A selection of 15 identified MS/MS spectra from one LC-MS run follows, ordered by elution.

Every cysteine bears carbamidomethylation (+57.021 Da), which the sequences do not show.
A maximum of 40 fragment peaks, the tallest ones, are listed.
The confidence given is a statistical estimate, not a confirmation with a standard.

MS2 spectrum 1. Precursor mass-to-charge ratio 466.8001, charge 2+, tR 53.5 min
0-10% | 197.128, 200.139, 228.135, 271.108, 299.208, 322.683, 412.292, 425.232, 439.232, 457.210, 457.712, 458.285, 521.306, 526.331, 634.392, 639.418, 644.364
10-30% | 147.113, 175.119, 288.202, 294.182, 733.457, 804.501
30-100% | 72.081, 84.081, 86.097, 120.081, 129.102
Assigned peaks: y1 147.113, y2 294.182, y5 521.306, y6 634.392, y7 733.457, y8 804.501, b2 200.139, b3 299.208, b4 412.292, b6 526.331, b7 639.418, y1-18 129.102, prec-17^2+ 458.285, internal IGG 228.135, imm(V) 72.081, imm(K-17) 84.081, imm(L/I) 86.097, imm(F) 120.081
Sequences that fit:
  KAVIGGIFK: almost certain
Intensity explained: 90%
Backbone bonds with an ion: 7 of 8

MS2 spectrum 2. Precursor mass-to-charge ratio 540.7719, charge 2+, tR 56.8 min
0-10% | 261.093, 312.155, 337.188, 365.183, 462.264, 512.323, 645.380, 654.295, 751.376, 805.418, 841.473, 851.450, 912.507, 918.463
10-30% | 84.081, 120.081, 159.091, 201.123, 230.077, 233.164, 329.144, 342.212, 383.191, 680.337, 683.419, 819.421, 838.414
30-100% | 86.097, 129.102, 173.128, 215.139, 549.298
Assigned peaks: y4 462.264, y5 549.298, y6 680.337, y7 751.376, y8 838.414, b3-18 312.155, b4-18 383.191, a2 215.139, internal IS-28 173.128, internal IS 201.123, imm(L/I) 86.097
Sequences that fit:
  EISAMSISSR: almost certain
Intensity explained: 58%
Backbone bonds with an ion: 5 of 9

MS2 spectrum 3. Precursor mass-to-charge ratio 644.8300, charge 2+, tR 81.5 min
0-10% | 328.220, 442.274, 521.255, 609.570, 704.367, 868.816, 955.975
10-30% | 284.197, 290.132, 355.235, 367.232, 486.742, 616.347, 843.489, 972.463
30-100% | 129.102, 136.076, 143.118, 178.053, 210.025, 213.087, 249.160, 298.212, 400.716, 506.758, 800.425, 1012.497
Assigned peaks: y5 616.347, y7 800.425, y7^2+ 400.716, y9 1012.497, y9^2+ 506.758, a2 249.160, imm(Y) 136.076
Sequences that fit:
  YLPDPSEVVNR: highly likely
Intensity explained: 40%
Backbone bonds with an ion: 3 of 10

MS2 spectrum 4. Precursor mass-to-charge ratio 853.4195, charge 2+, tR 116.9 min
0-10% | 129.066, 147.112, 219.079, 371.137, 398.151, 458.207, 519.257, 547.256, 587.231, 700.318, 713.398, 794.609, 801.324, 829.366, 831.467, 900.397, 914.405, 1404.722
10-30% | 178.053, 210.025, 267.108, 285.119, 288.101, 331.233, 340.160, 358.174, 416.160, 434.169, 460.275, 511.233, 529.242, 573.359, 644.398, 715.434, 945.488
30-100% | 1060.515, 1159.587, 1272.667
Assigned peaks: y1 147.112, y3 331.233, y4 460.275, y5 573.359, y6 644.398, y7 715.434, y9 945.488, y10 1060.515, y11 1159.587, y12 1272.667, b2 129.066, b5 434.169, b6 547.256, b4-18 285.119, b5-18 416.160, b6-18 529.242, a6 519.257, internal SM 219.079
Sequences that fit:
  GASSMIVDDDAAIEALK: almost certain
Intensity explained: 72%
Backbone bonds with an ion: 11 of 16

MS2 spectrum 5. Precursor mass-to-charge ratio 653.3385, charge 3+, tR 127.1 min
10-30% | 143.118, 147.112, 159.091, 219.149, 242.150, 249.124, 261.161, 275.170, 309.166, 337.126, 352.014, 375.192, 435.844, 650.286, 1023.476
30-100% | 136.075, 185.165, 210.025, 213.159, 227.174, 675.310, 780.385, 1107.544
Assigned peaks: y1 147.112, y3 275.170, y7 780.385, y11 1107.544, b2 213.159, a2 185.165, internal AAV 242.150, internal TF 249.124, imm(Y) 136.075
Sequences that fit:
  VISYFAAVGAAQQETFGAK: highly likely
Intensity explained: 45%
Backbone bonds with an ion: 5 of 18

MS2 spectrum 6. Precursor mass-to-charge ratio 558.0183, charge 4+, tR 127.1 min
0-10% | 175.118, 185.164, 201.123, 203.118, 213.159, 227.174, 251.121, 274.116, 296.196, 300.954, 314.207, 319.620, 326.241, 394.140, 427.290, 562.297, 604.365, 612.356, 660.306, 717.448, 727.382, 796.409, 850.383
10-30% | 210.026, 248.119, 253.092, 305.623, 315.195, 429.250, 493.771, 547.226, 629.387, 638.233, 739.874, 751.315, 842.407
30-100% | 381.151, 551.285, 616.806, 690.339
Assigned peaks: y1 175.118, y6 629.387, y6^2+ 315.195, y8^2+ 429.250, y9^2+ 493.771, y10^2+ 551.285, y11^2+ 616.806, y12^2+ 690.339, y13^2+ 739.874, y14^2+ 796.409, b2 253.092, b3 381.151, b5 638.233, b5^2+ 319.620, b6 751.315, b7 850.383, y6-17 612.356, y7-17 727.382, internal IV-28 185.164, internal IV 213.159, internal FMD 394.140
Sequences that fit:
  DHQPCIVFMDEIDAIGGRR: almost certain
Intensity explained: 76%
Backbone bonds with an ion: 11 of 18

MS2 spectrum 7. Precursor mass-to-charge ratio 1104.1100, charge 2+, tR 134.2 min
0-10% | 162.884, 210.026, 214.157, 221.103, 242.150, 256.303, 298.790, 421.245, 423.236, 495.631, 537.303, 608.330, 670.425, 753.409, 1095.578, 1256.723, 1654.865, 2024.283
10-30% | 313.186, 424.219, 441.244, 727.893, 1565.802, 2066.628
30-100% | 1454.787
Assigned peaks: y6 670.425, y14 1454.787, y14^2+ 727.893, b3 313.186, b4 441.244, b11 1095.578, y15-17 1565.802, b4-18 423.236, b4-17 424.219, b5-17 537.303, internal LQ-28 214.157, internal LQ 242.150
Sequences that fit:
  QALQLAQPTGSIDVDVSPVLR: highly likely
Intensity explained: 71%
Backbone bonds with an ion: 5 of 20

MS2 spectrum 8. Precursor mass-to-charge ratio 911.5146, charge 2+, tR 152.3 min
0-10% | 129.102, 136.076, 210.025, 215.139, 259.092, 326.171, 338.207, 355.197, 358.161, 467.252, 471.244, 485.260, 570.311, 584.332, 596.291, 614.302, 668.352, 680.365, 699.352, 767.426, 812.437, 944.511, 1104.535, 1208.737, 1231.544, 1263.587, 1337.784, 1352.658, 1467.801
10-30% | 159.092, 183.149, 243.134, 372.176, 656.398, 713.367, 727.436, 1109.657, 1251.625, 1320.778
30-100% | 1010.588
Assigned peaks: y6 656.398, y7 727.436, y10 1010.588, y11 1109.657, b2 243.134, b4 485.260, b5 614.302, b6 713.367, b7 812.437, y1-18 129.102, b3-18 338.207, b4-18 467.252, b5-18 596.291, a2 215.139, internal EE 259.092, internal PID 326.171, internal PSVA 355.197, internal EEV 358.161, internal LEE 372.176, internal LEEV 471.244
Sequences that fit:
  ELLEEVVPSVAPIDLAK: highly likely
Intensity explained: 69%
Backbone bonds with an ion: 7 of 16

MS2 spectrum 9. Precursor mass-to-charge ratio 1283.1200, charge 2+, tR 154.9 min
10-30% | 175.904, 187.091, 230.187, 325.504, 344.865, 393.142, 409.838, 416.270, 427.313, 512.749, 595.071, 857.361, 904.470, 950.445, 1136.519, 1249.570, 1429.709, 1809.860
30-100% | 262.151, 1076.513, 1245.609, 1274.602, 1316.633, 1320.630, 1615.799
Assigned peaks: y2 262.151, y8 904.470, y11 1245.609, y12 1316.633, y13 1429.709, y14 1615.799, y16 1809.860, b9 950.445, b10 1136.519, b12 1320.630, prec-17^2+ 1274.602
Sequences that fit:
  EGVEPIMGHWLAPEDLATELDSR: highly likely
Intensity explained: 69%
Backbone bonds with an ion: 7 of 22

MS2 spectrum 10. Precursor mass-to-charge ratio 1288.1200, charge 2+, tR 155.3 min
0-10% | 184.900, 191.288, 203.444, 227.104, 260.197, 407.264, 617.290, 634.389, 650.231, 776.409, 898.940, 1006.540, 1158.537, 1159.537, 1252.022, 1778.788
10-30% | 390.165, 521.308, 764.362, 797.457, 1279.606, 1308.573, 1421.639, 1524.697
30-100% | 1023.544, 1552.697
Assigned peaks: y2 260.197, y3 407.264, y4 521.308, y5 634.389, y6 797.457, y8 1023.544, b6 776.409, b10 1308.573, b11 1421.639, b12 1552.697, b14 1778.788, b18^2+ 1158.537, y8-17 1006.540, a12 1524.697, prec-17^2+ 1279.606, internal PE 227.104, internal PEY 390.165, internal PEYLN 617.290, internal PEYLNF 764.362
Sequences that fit:
  RVFIMENCEELMPEYLNFIK: highly likely
Intensity explained: 91%
Backbone bonds with an ion: 9 of 19

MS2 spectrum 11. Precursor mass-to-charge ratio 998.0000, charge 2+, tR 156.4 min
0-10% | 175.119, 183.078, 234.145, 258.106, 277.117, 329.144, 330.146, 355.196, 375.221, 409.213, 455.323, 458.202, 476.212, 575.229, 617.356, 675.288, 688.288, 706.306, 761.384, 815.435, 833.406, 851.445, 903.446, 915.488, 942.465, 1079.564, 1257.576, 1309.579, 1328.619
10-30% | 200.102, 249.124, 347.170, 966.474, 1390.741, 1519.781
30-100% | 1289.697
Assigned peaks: y3 375.221, y5 617.356, y7 851.445, y8 966.474, y9 1079.564, y11 1289.697, y12 1390.741, y13 1519.781, b2 277.117, b4 476.212, b6 706.306, b3-18 330.146, b4-18 458.202, b6-18 688.288, a2 249.124, internal AQ 200.102, internal QE 258.106, internal AQE 329.144, internal FAQ 347.170
Sequences that fit:
  EFAQETPLLDYALEVEK: almost certain
Intensity explained: 77%
Backbone bonds with an ion: 9 of 16

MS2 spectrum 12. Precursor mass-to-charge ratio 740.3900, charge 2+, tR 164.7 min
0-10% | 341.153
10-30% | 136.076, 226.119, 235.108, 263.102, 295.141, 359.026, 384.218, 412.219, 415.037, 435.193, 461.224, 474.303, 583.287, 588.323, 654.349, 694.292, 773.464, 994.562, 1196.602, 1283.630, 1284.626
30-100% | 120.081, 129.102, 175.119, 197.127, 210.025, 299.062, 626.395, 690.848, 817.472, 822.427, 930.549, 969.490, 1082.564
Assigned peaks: y1 175.119, y4 588.323, y6 822.427, y7 969.490, y8 1082.564, y9 1196.602, y10 1283.630, y11^2+ 690.848, b2 197.127, internal FS 235.108, internal PSNL 412.219, imm(F) 120.081, y10 13C 1284.626
Sequences that fit:
  VPSNLFSFWLNR: almost certain
Intensity explained: 51%
Backbone bonds with an ion: 8 of 11

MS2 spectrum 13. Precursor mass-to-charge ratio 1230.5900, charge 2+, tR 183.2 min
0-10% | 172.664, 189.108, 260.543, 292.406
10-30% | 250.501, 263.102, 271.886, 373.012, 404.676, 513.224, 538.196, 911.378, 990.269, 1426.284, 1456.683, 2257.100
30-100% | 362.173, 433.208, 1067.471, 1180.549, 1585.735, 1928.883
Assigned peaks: y6 911.378, y8 1067.471, y9 1180.549, y11 1456.683, y12 1585.735, y16 1928.883, b2 263.102, b3 362.173, b4 433.208
Sequences that fit:
  DFVAVGTGQEYLLGVCENFWR: highly likely
Intensity explained: 72%
Backbone bonds with an ion: 9 of 20

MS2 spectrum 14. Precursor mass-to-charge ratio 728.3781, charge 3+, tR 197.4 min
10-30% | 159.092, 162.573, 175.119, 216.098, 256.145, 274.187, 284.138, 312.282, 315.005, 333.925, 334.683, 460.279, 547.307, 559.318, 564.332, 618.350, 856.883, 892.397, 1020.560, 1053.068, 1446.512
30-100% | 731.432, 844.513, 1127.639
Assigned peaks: y4 460.279, y5 547.307, y6 618.350, y7 731.432, y8 844.513, y10 1127.639, y10^2+ 564.332, b2 216.098, b8-17 892.397, internal PW-28 256.145, internal PW 284.138, imm(W) 159.092
Sequences that fit:
  TNMATNLYFPWLLASIAEK: highly likely
Intensity explained: 71%
Backbone bonds with an ion: 7 of 18

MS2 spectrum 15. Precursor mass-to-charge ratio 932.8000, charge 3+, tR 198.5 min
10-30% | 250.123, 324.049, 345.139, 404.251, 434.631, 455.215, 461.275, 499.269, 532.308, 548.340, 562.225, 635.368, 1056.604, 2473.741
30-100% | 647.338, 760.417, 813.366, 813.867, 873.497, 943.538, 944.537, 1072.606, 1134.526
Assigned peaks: y4 404.251, y5 461.275, y6 532.308, y7 647.338, y8 760.417, y9 873.497, y10 944.537, y11 1072.606, b9 1134.526, internal TEN 345.139
Sequences that fit:
  VPEFQQQNYTENFVQAILDAGLGSK: highly likely
Intensity explained: 49%
Backbone bonds with an ion: 9 of 24

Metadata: The sample was obtained from Caenorhabditis elegans. The study asks whether mild iron depletion, through frataxin silencing or the iron chelator bipyridine, protects C. elegans against hypoxia-, age- and proteotoxicity-induced neuromuscular decline, possibly by counteracting ferroptosis. Proteomics of worm lysates was used to examine the mechanism. About 4000 worms per sample lysed with a TissueLyser II, in-solution tryptic digestion, micro-SPE clean-up, LC-MS/MS on a Q Exactive. The sample: material: whole worms; extract: tryptic digest of worm lysate. Digestion protease: trypsin. Instrument used: Q Exactive.